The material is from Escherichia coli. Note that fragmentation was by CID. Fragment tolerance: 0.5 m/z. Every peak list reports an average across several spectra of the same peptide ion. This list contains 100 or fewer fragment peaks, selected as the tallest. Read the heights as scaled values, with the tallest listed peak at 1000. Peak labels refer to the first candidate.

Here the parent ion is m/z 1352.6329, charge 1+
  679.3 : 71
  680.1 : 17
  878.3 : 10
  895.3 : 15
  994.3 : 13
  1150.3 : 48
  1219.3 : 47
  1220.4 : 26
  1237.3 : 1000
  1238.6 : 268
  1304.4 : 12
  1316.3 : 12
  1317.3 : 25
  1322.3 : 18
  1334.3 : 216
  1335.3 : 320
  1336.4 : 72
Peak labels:
* 1237.3 = y11
* 1334.3 = precursor-H2O
* 1335.3 = precursor-NH3
First choice: DSGVVSELFDER, 0.90
Elemental formula: C57H89N15O23 | Monoisotopic mass: 1351.6256 Da | Matched intensity: 70% | Bond coverage: 1 of 11 | Protein match: Phosphoenolpyruvate synthase (ppsA, P23538) | Organism: Escherichia coli | Stretches of unproven order: S2-R12